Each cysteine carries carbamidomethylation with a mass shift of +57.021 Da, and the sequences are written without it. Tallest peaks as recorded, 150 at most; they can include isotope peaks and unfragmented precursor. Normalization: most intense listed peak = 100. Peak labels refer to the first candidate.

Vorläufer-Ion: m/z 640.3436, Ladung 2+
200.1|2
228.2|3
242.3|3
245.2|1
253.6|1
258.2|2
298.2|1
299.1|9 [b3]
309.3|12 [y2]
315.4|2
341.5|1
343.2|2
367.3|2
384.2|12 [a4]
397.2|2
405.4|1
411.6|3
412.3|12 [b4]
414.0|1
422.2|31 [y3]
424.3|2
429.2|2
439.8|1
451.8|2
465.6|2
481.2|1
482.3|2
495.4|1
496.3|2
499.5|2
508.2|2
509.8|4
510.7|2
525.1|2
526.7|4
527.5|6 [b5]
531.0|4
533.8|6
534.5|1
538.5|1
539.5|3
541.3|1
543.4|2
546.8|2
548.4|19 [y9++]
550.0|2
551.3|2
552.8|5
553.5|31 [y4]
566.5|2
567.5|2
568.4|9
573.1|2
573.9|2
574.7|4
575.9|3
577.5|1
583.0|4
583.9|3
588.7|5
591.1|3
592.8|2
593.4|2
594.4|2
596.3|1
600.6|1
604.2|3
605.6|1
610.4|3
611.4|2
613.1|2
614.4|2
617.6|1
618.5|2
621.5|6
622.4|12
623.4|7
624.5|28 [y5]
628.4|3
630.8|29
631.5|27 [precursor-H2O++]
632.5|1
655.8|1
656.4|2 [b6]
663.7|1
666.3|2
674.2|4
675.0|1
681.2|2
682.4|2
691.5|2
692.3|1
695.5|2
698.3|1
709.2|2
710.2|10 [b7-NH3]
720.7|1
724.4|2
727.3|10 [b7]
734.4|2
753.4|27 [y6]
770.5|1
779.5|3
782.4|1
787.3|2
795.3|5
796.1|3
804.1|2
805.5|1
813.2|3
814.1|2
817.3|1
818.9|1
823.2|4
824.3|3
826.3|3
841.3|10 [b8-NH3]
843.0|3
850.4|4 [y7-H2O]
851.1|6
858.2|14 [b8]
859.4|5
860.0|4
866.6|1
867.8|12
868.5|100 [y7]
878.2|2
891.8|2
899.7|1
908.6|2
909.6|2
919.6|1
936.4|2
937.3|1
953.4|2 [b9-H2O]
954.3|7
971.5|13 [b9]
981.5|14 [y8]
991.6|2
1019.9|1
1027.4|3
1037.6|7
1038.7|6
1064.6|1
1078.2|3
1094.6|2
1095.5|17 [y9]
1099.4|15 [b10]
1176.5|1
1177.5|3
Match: LANIDEAMLQR[Label:13C(6)] (99%)
Theoretical neutral mass: 1278.6698 Da; Precursor error: +2.3 ppm; Source protein: Arginine--tRNA ligase, cytoplasmic (Rars1, Q9D0I9); Taxon: Mus musculus; Neutral mass: 1278.673 Da; Order not fixed by the main ion series: L1-A2

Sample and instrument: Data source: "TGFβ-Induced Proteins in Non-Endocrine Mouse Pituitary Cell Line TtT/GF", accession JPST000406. organism=Mus musculus. Conditions of this sample: strain: TtT/GF; material: cultured cells; silac mix: vehicle (light) and SB431542 TGFβ receptor I inhibitor (heavy); fraction: fraction 3. The digestion used trypsin. MS/MS acquired on LTQ Orbitrap. Low-resolution MS/MS; allow 0.5 m/z on fragment masses.